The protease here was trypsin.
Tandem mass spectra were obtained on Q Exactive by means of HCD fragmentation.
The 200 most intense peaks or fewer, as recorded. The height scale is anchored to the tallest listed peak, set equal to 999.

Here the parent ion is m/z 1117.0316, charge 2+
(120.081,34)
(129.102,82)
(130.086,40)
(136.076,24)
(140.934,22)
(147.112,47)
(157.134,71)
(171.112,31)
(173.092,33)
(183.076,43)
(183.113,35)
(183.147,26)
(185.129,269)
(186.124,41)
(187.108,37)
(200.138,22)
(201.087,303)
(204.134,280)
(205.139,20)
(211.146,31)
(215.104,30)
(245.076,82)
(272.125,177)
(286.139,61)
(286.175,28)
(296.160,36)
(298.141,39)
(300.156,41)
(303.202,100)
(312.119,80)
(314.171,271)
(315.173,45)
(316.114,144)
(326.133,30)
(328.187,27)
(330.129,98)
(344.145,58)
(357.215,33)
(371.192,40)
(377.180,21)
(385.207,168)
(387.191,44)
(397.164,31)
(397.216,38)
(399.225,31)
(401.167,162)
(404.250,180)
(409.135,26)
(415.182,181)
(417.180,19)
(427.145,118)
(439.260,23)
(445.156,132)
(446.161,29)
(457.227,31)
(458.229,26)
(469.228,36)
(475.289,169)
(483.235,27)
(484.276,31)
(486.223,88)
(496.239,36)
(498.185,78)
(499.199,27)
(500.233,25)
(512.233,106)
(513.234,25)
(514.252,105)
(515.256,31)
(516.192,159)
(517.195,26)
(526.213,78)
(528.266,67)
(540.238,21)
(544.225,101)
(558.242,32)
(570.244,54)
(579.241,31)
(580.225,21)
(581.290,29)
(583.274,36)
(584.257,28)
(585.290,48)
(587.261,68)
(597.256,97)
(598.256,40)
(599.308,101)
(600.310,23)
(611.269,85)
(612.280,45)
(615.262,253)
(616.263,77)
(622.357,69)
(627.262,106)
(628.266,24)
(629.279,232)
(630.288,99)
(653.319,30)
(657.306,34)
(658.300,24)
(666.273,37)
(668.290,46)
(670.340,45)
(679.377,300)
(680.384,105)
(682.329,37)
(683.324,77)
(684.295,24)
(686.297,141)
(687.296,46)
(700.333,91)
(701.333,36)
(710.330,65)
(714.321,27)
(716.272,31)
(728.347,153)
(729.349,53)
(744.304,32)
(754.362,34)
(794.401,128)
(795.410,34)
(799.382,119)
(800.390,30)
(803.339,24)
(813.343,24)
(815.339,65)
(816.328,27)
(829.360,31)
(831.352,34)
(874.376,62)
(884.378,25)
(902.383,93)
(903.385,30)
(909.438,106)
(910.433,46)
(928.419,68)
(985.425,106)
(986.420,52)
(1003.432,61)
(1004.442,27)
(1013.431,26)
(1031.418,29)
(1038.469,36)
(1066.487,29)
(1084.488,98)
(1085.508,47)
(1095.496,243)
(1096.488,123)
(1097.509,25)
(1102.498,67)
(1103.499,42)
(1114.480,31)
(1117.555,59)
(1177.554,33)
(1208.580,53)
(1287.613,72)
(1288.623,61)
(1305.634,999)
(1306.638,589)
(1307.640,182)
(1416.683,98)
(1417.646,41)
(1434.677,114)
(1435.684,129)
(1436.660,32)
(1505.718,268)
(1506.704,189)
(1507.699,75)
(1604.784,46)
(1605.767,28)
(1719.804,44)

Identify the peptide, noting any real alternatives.
IAEAEDVAEPLGEDDGFATVGK
Probability correct: 99%

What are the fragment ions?
imm F: 120.08
y1-H2O: 129.10
y1-NH3: 130.09
y1: 147.11
a2: 157.13
internal VA: 171.11
internal AT: 173.09
internal AE-H2O: 183.08
b2: 185.13
y2-H2O: 186.12
y2-NH3: 187.11
internal AE: 201.09
y2: 204.13
y2 isotope: 205.14
internal PL: 211.15
internal DV: 215.10
internal ED: 245.08
internal AEA: 272.13
internal DVA: 286.14
a3: 286.18
b3-H2O: 296.16
internal AEP: 298.14
internal VAE: 300.16
y3: 303.20
internal EAE-H2O: 312.12
b3: 314.17
b3 isotope: 315.17
internal AED: 316.11
internal EDV-H2O: 326.13
internal EAE: 330.13
internal EDV: 344.15
a4: 357.22
internal GFAT: 377.18
b4: 385.21
internal AEAE: 401.17
y4: 404.25
internal AEDV: 415.18
internal EAED: 445.16
internal EAED isotope: 446.16
y5: 475.29
b5-H2O: 496.24
internal PLGED: 512.23
internal PLGED isotope: 513.23
b5: 514.25
b5 isotope: 515.26
b6-H2O: 611.27
y6: 622.36
internal PLGEDD: 627.26
internal PLGEDD isotope: 628.27
b6: 629.28
b6 isotope: 630.29
y13^2: 653.32
y7: 679.38
y7 isotope: 680.38
b7-H2O: 710.33
b7: 728.35
b7 isotope: 729.35
y8: 794.40
y8 isotope: 795.41
b8: 799.38
b8 isotope: 800.39
y9: 909.44
b9: 928.42
y10: 1038.47
y11: 1095.50
y12: 1208.58
y13-H2O: 1287.61
y13-H2O isotope: 1288.62
y13: 1305.63
y13 isotope: 1306.64
y13 2nd isotope: 1307.64
y14-NH3: 1417.65
y14: 1434.68
y14 isotope: 1435.68
y15: 1505.72
y16: 1604.78
y17: 1719.80

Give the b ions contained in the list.
b2, b3, b4, b5, b6, b7, b8 and b9.

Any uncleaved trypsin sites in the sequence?
No.

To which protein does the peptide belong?
Eukaryotic translation initiation factor 3 subunit C (NIP1, A0A366PA69), residues 225 to 246.